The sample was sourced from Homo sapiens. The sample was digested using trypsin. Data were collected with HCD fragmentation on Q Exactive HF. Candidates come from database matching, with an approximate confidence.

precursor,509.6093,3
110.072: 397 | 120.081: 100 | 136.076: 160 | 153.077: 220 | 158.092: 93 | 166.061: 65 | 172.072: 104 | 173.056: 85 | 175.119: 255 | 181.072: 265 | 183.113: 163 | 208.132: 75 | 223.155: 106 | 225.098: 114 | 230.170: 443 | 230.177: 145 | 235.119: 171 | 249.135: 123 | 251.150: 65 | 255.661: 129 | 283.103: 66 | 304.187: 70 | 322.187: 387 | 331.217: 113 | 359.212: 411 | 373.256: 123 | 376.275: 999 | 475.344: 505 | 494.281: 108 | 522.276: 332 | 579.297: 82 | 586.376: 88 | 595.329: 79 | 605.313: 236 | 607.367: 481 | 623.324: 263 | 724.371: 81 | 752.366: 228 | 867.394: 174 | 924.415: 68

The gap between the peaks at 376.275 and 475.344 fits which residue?
With a residue mass of 99.068, valine (V) matches the gap of 99.069.

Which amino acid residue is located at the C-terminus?
Lysine, i.e. K.

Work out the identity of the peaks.
376.28 y1, 475.34 y2, 359.21 b1, 522.28 b2, 623.32 b3, 752.37 b4, 867.39 b5, 924.42 b6, 586.38 y3-NH3, 605.31 b3-H2O, 331.22 a1, 494.28 a2, 595.33 a3, 724.37 a4, 173.06 int DG, 136.08 imm Y, 230.17 tag ion

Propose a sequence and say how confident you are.
(+229.16)-EYTEDGQVK(+229.16) - 0.99

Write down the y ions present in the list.
y1 and y2.

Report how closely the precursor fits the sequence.
From the calculated m/z, 509.6083, an error of +2.0 ppm follows.

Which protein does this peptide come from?
Transmembrane protein 43 (TMEM43, Q9BTV4), residues 132 to 140.